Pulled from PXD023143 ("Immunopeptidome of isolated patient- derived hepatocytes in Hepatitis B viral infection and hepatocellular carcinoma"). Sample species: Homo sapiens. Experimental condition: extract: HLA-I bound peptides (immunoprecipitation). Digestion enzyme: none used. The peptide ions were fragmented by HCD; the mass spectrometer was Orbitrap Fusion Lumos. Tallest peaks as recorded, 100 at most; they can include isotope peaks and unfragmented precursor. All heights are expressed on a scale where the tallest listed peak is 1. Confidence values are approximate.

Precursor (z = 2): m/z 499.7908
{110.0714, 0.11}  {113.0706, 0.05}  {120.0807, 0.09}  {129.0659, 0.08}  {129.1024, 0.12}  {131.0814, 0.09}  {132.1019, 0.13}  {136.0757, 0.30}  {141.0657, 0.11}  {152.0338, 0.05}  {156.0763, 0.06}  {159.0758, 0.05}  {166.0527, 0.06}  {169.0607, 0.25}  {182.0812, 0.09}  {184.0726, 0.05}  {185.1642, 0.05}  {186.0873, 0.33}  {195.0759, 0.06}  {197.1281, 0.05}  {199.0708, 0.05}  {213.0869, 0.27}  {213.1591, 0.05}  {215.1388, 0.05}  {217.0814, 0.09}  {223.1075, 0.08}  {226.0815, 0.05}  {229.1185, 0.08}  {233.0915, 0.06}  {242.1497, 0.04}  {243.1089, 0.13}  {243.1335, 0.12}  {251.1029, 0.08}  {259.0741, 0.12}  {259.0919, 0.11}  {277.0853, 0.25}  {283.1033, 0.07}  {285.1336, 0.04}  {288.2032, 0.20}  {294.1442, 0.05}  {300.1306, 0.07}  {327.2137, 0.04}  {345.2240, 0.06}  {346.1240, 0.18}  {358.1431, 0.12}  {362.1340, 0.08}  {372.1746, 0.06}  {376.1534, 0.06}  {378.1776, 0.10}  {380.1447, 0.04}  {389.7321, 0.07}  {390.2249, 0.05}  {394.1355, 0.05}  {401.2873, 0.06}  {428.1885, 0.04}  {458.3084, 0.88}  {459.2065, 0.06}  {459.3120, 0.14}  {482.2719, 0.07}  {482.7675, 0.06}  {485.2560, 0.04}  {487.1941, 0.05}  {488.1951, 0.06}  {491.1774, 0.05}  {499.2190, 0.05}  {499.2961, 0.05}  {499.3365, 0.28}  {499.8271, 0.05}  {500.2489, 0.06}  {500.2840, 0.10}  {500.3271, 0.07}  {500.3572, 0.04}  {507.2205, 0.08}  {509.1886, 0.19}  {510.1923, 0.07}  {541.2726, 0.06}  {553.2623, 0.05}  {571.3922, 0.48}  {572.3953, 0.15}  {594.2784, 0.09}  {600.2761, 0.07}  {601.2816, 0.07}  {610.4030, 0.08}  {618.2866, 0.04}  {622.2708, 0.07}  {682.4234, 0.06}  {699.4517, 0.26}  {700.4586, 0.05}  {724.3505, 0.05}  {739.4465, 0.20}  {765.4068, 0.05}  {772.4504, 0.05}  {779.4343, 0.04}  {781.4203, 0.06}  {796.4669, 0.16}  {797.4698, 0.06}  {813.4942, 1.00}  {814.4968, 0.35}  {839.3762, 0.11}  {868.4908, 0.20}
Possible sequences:
  GQNQLGIRI	high, 99%
Calculated monoisotopic mass: 997.5669 Da; Precursor error: +0.2 ppm; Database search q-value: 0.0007; Source protein: Glutamate receptor ionotropic, NMDA 3A (GRIN3A, Q8TCU5); Protein positions: 1034-1042; Protein's organism: Homo sapiens
Assignments: 813.4942 is y7; 458.3084 is y4; 571.3922 is y5; 814.4968 is y7 iso1; 186.0873 is b2; 699.4517 is y6; 169.0607 is b2-NH3; 288.2032 is y2; 796.4669 is y7-NH3; 572.3953 is y5 iso1; 459.3120 is y4 iso1; 132.1019 is y1; 300.1306 is b3; 283.1033 is b3-NH3; 541.2726 is b5; 797.4698 is y7-NH3 iso1; 401.2873 is y3; 682.4234 is y6-NH3; 700.4586 is y6 iso1; 428.1885 is b4; 327.2137 is internal-GIR